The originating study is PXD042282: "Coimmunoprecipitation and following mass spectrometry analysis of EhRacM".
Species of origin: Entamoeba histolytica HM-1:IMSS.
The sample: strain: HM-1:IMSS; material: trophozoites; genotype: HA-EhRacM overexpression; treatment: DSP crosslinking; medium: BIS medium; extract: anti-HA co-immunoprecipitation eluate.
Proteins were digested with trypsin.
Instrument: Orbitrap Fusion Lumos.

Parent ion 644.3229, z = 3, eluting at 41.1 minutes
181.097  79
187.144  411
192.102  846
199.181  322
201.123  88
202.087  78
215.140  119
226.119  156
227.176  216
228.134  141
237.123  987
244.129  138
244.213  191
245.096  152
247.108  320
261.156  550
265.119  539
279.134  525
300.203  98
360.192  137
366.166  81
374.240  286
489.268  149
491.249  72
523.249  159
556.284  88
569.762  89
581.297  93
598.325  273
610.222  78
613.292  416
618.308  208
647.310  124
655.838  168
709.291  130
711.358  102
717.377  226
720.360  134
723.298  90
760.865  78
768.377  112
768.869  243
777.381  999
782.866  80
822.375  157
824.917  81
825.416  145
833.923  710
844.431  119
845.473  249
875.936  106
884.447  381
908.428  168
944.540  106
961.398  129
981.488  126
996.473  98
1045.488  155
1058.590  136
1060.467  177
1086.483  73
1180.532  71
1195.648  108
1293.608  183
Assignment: YTINEDHNVKVEDINK
Confidence: 99%
Modifications: none
Molecular formula: C83H131N23O30
Error: +1.9 ppm
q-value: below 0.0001
Order not fixed by the main ion series: N15-K16
Identified fragments: 187.144 [int(TI-28)], 215.140 [int(TI)], 228.134 [int(IN)], 237.123 [a2], 244.129 [y2-17], 247.108 [b2-18], 261.156 [y2], 265.119 [b2], 360.192 [b3-18], 374.240 [y3], 489.268 [y4], 556.284 [y14(3+)], 598.325 [y10(2+)], 618.308 [y5], 655.838 [y11(2+)], 711.358 [y12-18(2+)], 717.377 [y6], 720.360 [y12(2+)], 768.377 [y13-18(2+)], 768.869 [y13-17(2+)], 777.381 [y13(2+)], 824.917 [y14-18(2+)], 825.416 [y14-17(2+)], 833.923 [y14(2+)], 845.473 [y7], 875.936 [y15-17(2+)], 884.447 [y15(2+)], 944.540 [y8], 1058.590 [y9], 1086.483 [b9], 1195.648 [y10]